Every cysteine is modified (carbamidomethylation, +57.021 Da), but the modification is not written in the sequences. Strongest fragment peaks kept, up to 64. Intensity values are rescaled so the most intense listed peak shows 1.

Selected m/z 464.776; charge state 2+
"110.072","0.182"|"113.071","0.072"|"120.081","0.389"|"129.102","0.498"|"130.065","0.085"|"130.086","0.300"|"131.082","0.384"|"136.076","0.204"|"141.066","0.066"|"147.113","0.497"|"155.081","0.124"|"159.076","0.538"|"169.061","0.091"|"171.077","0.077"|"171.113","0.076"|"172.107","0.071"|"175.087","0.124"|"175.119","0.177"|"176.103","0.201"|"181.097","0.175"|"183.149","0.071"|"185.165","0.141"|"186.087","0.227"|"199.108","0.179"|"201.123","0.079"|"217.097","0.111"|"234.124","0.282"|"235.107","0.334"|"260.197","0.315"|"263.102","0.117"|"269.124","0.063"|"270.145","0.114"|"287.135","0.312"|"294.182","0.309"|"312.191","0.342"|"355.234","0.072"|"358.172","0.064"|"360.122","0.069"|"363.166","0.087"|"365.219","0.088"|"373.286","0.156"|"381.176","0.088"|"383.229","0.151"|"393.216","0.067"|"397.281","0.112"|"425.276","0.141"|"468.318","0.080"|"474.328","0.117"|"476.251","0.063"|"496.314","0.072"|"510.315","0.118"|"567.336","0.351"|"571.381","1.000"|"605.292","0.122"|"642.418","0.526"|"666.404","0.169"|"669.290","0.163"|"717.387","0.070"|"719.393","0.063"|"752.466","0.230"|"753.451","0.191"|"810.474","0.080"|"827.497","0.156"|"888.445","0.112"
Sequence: TGQAPTLLK, almost certain
PTMs: none
Explained intensity: 58%
Bonds covered: 7 of 8
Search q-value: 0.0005
Neutral mass: 927.537 Da
Cleavage: one end was not made by the enzyme
Explained peaks:
"110.072","0.182" <unassigned>|"113.071","0.072" <unassigned>|"120.081","0.389" <unassigned>|"129.102","0.498" <y1-H2O>|"130.065","0.085" <unassigned>|"130.086","0.300" <y1-NH3>|"131.082","0.384" <a2>|"136.076","0.204" <unassigned>|"141.066","0.066" <b2-H2O>|"147.113","0.497" <y1>|"155.081","0.124" <unassigned>|"159.076","0.538" <b2>|"169.061","0.091" <unassigned>|"171.077","0.077" <unassigned>|"171.113","0.076" <internal-PT-CO>|"172.107","0.071" <unassigned>|"175.087","0.124" <unassigned>|"175.119","0.177" <unassigned>|"176.103","0.201" <unassigned>|"181.097","0.175" <internal-PT-H2O>|"183.149","0.071" <unassigned>|"185.165","0.141" <unassigned>|"186.087","0.227" <internal-GQ>|"199.108","0.179" <internal-PT>|"201.123","0.079" <unassigned>|"217.097","0.111" <unassigned>|"234.124","0.282" <unassigned>|"235.107","0.334" <unassigned>|"260.197","0.315" <y2>|"263.102","0.117" <unassigned>|"269.124","0.063" <b3-H2O>|"270.145","0.114" <internal-APT>|"287.135","0.312" <b3>|"294.182","0.309" <internal-PTL-H2O>|"312.191","0.342" <internal-PTL>|"355.234","0.072" <unassigned>|"358.172","0.064" <b4>|"360.122","0.069" <unassigned>|"363.166","0.087" <unassigned>|"365.219","0.088" <unassigned>|"373.286","0.156" <unassigned>|"381.176","0.088" <unassigned>|"383.229","0.151" <internal-APTL>|"393.216","0.067" <unassigned>|"397.281","0.112" <unassigned>|"425.276","0.141" <internal-PTLL>|"468.318","0.080" <unassigned>|"474.328","0.117" <y4>|"476.251","0.063" <unassigned>|"496.314","0.072" <unassigned>|"510.315","0.118" <unassigned>|"567.336","0.351" <unassigned>|"571.381","1.000" <y5>|"605.292","0.122" <unassigned>|"642.418","0.526" <y6>|"666.404","0.169" <unassigned>|"669.290","0.163" <unassigned>|"717.387","0.070" <unassigned>|"719.393","0.063" <unassigned>|"752.466","0.230" <y7-H2O>|"753.451","0.191" <y7-NH3>|"810.474","0.080" <y8-NH3>|"827.497","0.156" <y8>|"888.445","0.112" <unassigned>

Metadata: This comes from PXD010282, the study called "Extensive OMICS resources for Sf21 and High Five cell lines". Species in the dataset: Spodoptera frugiperda and Trichoplusia ni. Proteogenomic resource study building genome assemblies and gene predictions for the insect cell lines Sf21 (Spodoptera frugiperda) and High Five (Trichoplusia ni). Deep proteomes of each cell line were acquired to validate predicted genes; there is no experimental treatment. Sample details: strain: Sf21; material: cells; extract: tryptic peptides, high pH reversed-phase prefractionated; method: MaxQuant Andromeda peak list, HCD FTMS. The digestion used trypsin. Fragment m/z values are singly charged equivalents where a charge could be assigned, and as recorded otherwise.